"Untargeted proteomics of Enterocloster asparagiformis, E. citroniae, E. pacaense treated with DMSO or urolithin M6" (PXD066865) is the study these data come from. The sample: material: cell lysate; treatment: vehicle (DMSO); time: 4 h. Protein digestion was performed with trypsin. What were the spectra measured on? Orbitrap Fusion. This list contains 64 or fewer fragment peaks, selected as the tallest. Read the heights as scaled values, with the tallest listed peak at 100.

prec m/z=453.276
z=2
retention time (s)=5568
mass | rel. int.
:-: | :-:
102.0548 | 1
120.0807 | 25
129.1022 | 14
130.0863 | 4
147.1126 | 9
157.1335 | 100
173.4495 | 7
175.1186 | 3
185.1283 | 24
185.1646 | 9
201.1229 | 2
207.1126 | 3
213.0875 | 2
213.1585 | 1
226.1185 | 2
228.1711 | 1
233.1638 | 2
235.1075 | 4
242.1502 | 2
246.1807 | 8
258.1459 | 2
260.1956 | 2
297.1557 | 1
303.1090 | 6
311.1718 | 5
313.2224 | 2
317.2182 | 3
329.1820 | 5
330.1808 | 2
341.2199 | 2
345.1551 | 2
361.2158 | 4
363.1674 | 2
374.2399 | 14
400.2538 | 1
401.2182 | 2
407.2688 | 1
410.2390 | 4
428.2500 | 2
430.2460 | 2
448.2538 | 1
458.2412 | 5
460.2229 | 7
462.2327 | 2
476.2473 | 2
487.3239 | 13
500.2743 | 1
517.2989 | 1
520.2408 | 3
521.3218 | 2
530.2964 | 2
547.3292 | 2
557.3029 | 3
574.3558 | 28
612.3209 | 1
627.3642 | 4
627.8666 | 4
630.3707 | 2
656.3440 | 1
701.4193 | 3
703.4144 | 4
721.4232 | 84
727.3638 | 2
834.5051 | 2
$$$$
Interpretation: AIFSIGAVK
Conf.: 99%
Other contenders: n/a
PTMs: none | Formula: C43H72N10O11 | Calculated mass: 904.5382 Da | Organism: [Clostridium] asparagiforme | Stretches of unproven order: none
Assignments:
ion	m/z
Imm-F	120.08
y1-H2O	129.10
y1-NH3	130.09
y1	147.11
a2	157.13
b2	185.13
int SI	201.12
int FS-CO	207.11
y2-H2O	228.17
int FS	235.11
int IGA	242.15
y2	246.18
int SIG	258.15
y3	317.22
int SIGA	329.18
int IGAV	341.22
y7++	361.22
y4	374.24
b4-H2O	401.22
y5	487.32
y6	574.36
y7-H2O	703.41
y7	721.42
y8	834.51